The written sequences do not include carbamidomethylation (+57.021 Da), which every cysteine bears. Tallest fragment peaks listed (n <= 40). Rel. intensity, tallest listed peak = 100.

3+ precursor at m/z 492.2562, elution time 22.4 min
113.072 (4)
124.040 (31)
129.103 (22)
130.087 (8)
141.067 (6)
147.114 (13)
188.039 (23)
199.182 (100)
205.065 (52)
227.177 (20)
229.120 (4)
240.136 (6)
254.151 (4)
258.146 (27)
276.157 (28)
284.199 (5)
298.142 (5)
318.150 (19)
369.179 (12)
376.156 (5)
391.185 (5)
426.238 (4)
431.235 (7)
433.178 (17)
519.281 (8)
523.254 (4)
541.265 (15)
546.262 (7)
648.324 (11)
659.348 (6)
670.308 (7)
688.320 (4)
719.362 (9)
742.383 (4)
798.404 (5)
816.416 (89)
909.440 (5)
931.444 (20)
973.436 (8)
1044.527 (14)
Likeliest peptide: LLGM(ox)LDPAEKDEK
Probability correct: 0.99
PTMs: oxidation on M4 | Chemical formula: C63H107N15O23S | Monoisotopic mass: 1473.7385 Da | Mass error: +5.6 ppm | Explained intensity: 82% | Bonds covered: 11 of 12 | Species: Homo sapiens
Matched peaks: 147.114 y1; 276.157 y2; 391.185 y3; 519.281 y4; 648.324 y5; 719.362 y6; 816.416 y7; 931.444 y8; 1044.527 y9; 227.177 b2; 284.199 b3; 431.235 b4; 659.348 b6; 129.103 y1-H2O; 130.087 y1-NH3; 258.146 y2-H2O; 798.404 y7-H2O; 199.182 a2; 205.065 int(GM(ox)); 229.120 int(LD); 298.142 int(PAE); 318.150 int(LGM(ox)); 376.156 int(M(ox)LD); 426.238 int(PAEK); 433.178 int(GM(ox)LD); 541.265 int(PAEKD); 670.308 int(PAEKDE)

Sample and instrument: Sample source (organism): Homo sapiens. Sample details: clinical group: histologically normal; time: adult; material: B cells; extract: basic reversed-phase peptide fractionation; method: basic reversed-phase fractionation, LTQ Orbitrap Velos; fraction: 04. The method of fragmentation was HCD.